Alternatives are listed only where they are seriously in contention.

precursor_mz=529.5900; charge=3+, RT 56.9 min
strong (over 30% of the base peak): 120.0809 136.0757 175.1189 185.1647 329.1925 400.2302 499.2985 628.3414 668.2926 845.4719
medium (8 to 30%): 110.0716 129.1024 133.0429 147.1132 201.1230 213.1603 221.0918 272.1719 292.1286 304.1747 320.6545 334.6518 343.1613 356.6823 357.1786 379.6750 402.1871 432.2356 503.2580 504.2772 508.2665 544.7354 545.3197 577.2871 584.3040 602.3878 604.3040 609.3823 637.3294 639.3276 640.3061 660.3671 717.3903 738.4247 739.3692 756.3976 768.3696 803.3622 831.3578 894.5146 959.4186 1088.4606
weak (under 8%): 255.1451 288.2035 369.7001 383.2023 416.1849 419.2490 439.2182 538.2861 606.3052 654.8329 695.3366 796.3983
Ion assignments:
| m/z | ion |
|---|---|
| 120.0809 | imm F |
| 133.0429 | imm C(cam) |
| 136.0757 | imm Y |
| 175.1189 | y1 |
| 255.1451 | y2-NH3 |
| 272.1719 | y2 |
| 292.1286 | internal-YQ |
| 304.1747 | b2 |
| 329.1925 | y3 |
| 334.6518 | b5^2+ |
| 357.1786 | internal-QEV |
| 369.7001 | y7-H2O^2+ |
| 383.2023 | y4-NH3 |
| 400.2302 | y4 |
| 416.1849 | b6^2+ |
| 499.2985 | y5 |
| 508.2665 | b4 |
| 544.7354 | b8^2+ |
| 628.3414 | y6 |
| 640.3061 | a5 |
| 668.2926 | b5 |
| 739.3692 | y7-NH3 |
| 756.3976 | y7 |
| 803.3622 | a6 |
| 831.3578 | b6 |
| 959.4186 | b7 |
| 1088.4606 | b8 |
Top hit: FRGFC(cam)YQEVAGPR (high, 99%)
Formula: C71H103N21O19S; Theoretical neutral mass: 1585.7460 Da; Mass error: +1.4 ppm; Matched intensity: 59%; Protein: Zinc finger protein 446 (ZNF446, Q9NWS9); Position in protein: 29-41; Protein's organism: Homo sapiens; Precursor neutral mass: 1585.748 Da; Order not fixed by the main ion series: F1-R2, G3-F4

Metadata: Material from Homo sapiens was analysed. Sample conditions: strain: U2OS; treatment: hydroxyurea; time: 24 h; extract: His10-SUMO-2 conjugate purification (denaturing). Proteolysis: trypsin. Fragmented using HCD.